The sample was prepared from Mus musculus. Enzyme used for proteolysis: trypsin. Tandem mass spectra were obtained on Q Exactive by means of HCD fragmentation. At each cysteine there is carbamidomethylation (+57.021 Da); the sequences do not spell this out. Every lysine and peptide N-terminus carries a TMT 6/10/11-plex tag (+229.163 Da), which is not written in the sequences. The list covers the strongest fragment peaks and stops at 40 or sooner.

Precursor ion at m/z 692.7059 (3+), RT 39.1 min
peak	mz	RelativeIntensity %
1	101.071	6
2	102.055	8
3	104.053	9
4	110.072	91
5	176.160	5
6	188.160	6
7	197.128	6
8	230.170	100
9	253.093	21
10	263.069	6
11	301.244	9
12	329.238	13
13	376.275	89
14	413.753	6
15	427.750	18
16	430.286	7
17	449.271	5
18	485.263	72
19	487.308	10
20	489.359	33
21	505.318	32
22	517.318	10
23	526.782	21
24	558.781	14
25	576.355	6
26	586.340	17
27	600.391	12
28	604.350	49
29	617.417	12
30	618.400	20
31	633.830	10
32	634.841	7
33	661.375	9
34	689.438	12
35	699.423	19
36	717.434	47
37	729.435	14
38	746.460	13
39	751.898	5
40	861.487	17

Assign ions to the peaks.
376.275 [y1], 505.318 [y2], 618.400 [y3], 746.460 [y4], 861.487 [y5], 329.238 [b1], 430.286 [b2], 517.318 [b3], 604.350 [b4], 717.434 [b5], 427.750 [b6++], 485.263 [b7++], 558.781 [b8++], 487.308 [y2-H2O], 600.391 [y3-H2O], 729.435 [y4-NH3], 586.340 [b4-H2O], 699.423 [b5-H2O], 301.244 [a1], 576.355 [a4], 689.438 [a5], 253.093 [internal-HD], 263.069 [internal-DM[+15.9949]], 101.071 [imm(Q)], 102.055 [imm(E)], 104.053 [imm(M)], 110.072 [imm(H)], 230.170 [intact tag]

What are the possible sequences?
1) VTSSLHDM[+15.9949]VDQLEK (high)

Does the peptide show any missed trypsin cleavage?
It has none.

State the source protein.
Neuroblastoma amplified sequence (Nbas, E9Q411), residues 1028 to 1041.

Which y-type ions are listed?
y1, y2, y3, y4 and y5.

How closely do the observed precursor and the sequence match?
Computed m/z 692.7064, giving -0.8 ppm error.